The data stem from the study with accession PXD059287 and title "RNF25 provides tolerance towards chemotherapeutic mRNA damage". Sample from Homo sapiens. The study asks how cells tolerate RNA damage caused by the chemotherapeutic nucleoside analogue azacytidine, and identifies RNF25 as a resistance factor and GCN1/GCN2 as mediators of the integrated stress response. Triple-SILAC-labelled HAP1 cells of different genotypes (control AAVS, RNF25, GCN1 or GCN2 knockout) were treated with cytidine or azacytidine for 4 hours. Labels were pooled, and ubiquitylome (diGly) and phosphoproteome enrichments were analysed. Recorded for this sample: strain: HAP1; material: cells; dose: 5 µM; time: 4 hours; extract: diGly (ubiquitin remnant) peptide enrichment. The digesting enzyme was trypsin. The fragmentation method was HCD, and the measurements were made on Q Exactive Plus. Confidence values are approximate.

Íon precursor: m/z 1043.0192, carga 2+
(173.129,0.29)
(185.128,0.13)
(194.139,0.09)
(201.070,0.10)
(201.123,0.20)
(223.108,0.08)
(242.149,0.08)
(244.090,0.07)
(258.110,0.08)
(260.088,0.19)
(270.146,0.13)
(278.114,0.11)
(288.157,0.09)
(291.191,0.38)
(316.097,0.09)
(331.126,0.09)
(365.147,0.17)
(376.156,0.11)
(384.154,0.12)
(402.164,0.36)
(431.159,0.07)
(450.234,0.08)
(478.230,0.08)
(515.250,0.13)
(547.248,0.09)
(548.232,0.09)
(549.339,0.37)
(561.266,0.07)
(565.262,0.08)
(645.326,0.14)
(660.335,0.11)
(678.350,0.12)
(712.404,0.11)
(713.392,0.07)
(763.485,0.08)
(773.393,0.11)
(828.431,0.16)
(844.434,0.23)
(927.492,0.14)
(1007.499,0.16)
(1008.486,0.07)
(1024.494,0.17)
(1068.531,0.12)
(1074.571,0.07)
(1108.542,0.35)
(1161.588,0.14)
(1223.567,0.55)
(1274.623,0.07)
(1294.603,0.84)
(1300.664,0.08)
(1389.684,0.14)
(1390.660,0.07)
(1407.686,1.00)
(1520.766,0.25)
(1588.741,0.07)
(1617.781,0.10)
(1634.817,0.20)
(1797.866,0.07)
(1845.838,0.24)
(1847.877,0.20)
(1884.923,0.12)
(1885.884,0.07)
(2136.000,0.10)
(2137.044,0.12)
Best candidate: TVSYNILADTYAQTEFSR[Label:13C(6)] (99%)
PTMs: a heavy SILAC label on R18
Molecular formula: C86[13C]6H139N23O32
Precursor error: +3.9 ppm
Matched intensity: 57%
Backbone bonds with an ion: 12 of 17
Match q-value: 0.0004
Source protein: 2',5'-phosphodiesterase 12 (PDE12, Q6L8Q7)
Residues: 297-314
Organism: Homo sapiens
Precursor neutral mass: 2084.024 Da
Peak assignments:
173.129 → a(2)
185.128 → internal-LA
201.123 → b(2)
270.146 → b(3)-18
278.114 → internal-YN
288.157 → b(3)
365.147 → internal-SYN
478.230 → internal-SYNI
547.248 → b(5)-18
548.232 → b(5)-17
565.262 → b(5)
645.326 → y(5)
660.335 → b(6)-18
678.350 → b(6)
773.393 → y(6)
844.434 → y(7)
1007.499 → y(8)
1108.542 → y(9)
1223.567 → y(10)
1294.603 → y(11)
1389.684 → y(12)-18
1390.660 → y(12)-17
1407.686 → y(12)
1520.766 → y(13)
1617.781 → y(14)-17
1634.817 → y(14)
1797.866 → y(15)
1884.923 → y(16)